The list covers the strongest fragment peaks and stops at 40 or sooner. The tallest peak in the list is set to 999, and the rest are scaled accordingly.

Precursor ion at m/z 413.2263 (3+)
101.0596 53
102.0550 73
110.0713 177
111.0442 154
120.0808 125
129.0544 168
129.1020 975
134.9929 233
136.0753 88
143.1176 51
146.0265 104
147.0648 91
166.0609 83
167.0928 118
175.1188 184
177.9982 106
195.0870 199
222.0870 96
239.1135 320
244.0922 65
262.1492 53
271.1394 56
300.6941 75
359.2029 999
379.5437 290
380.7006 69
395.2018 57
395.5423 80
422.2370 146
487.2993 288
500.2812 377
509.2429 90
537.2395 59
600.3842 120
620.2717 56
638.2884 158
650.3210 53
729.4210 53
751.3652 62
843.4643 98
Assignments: y1 (175.1188), y2 (262.1492), y3 (359.2029), y4 (487.2993), y5 (600.3842), y5(2+) (300.6941), y6 (729.4210), y7 (843.4643), y7(2+) (422.2370), y9(2+) (500.2812), y10(3+) (379.5437), b2 (239.1135), b4 (395.2018), b5 (509.2429), b6 (638.2884), b7 (751.3652), b6-18 (620.2717), int HG-28 (167.0928), int HG (195.0870), int NE (244.0922), int GVN (271.1394), immonium E (102.0550), immonium H (110.0713)
Assignment: THGVNELKPSR, probability 99%
Modified residues: none
Molecular formula: C52H88N18O17
Mass error: -0.3 ppm
Backbone bonds with an ion: 9 of 10
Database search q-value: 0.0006
Source protein: Large ribosomal subunit protein eL15 (rpl15-1, Q86K01)
Location: 86-96
Taxon: Dictyostelium discoideum
Observed mass: 1236.657 Da
Order taken from the database: G3-V4

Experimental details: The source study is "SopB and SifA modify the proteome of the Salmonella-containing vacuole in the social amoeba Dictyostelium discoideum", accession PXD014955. The study's record names Dictyostelium discoideum and Salmonella enterica subsp. enterica serovar Typhimurium str. 14028S. Sample details: fraction: gel slice 1. Proteolysis: trypsin. Instrument: Q Exactive, HCD.